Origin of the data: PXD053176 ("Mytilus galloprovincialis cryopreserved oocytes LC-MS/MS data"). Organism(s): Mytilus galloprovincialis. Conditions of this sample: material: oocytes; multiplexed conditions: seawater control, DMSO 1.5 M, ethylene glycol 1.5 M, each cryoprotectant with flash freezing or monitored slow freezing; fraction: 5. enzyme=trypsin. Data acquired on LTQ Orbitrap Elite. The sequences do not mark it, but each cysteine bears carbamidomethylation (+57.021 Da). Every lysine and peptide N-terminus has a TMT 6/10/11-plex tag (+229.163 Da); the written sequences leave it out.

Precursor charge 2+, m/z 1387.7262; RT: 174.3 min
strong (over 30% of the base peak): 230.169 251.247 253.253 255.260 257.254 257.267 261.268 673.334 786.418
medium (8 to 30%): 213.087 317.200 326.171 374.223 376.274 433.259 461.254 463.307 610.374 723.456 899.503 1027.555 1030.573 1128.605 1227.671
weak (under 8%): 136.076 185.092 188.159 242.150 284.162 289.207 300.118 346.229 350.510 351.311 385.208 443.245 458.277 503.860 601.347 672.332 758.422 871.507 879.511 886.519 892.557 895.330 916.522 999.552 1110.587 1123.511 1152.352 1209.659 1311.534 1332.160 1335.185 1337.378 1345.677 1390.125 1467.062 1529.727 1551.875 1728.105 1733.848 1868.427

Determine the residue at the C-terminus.
Lysine, symbol K.

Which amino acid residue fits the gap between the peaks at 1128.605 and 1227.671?
Peak-to-peak difference 99.066; matches valine (V), residue mass 99.068.

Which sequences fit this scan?
#1 SGSPDILQTVTTAEDGSYIFSK, 0.99

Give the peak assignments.
b(5)+ at 673.334; whole tag at 230.169; b(6)+ at 786.418; b(7)+ at 899.503; y(3)+ at 610.374; b(3)+ at 461.254; b(8)+ at 1027.555; a(3)+ at 433.259; y(1)+ at 376.274; y(7)+ at 1030.573; y(2)+ at 463.307; int PD at 213.087; y(4)+ at 723.456; b(9)+ at 1128.605; b(2)+ at 374.223; b(1)+ at 317.200; int PDI at 326.171; b(10)+ at 1227.671; a(6)+ at 758.422; b(10)-H2O+ at 1209.659; a(1)+ at 289.207; y(5)+ at 886.519; a(7)+ at 871.507; int SP at 185.092; imm Y at 136.076; y(10)+ at 1345.677; a(2)+ at 346.229; b(9)-H2O+ at 1110.587; int LQ at 242.150; int SPD at 300.118; b(3)-H2O+ at 443.245

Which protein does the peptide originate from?
Uncharacterized protein (MGAL_10B093466, A0A8B6BXC1), residues 145 to 166.

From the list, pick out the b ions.
b1, b2, b3, b5, b6, b7, b8, b9 and b10.